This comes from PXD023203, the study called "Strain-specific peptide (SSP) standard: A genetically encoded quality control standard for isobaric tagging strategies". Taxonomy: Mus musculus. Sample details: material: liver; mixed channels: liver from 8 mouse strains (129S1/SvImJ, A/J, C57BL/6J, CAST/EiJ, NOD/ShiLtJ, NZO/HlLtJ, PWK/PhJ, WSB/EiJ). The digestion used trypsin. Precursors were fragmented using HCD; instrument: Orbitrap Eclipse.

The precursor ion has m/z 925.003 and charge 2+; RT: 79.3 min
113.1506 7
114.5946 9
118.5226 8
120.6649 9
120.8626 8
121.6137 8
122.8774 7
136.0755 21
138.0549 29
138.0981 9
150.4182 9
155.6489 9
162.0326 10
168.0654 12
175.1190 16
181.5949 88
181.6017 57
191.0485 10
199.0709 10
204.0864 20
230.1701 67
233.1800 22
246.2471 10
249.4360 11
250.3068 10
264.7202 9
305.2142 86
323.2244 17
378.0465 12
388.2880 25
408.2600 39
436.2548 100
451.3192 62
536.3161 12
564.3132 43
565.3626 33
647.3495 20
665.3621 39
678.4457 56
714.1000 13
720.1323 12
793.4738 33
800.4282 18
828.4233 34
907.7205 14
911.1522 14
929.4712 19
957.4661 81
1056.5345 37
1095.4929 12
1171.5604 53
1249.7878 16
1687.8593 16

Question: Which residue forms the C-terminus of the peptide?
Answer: That is lysine (K).

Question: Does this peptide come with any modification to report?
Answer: Yes. To be listed: a TMTpro tag on the N-terminus and a TMTpro tag on K10.

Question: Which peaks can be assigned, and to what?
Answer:
y1 +K[TMTpro]	451.3192
y2 +N	565.3626
y3 +L	678.4457
y4 +D	793.4738
b1 +[TMTpro]-M	436.2548
b2 +Q	564.3132
b3 +T	665.3621
b4 +Y	828.4233
b5 +E	957.4661
b6 +V	1056.5345
b7 +D	1171.5604
b3-H2O	647.3495
a1	408.2600
a2	536.3161
a4	800.4282
a5	929.4712
Imm-Y	136.0755
whole tag	305.2142

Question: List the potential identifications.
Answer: [TMTpro]-MQTYEVDLNK[TMTpro] (prob. 99%)

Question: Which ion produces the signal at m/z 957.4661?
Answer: The peak at m/z 957.4661 comes from b5, that is, the first 5 residues (MQTYE), charge 1+.

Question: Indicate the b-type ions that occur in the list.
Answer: b1, b2, b3, b4, b5, b6 and b7.

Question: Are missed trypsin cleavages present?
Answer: None were missed.

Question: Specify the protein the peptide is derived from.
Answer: Succinate dehydrogenase [ubiquinone] iron-sulfur subunit, mitochondrial (Sdhb, Q9CQA3), residues 60 to 69.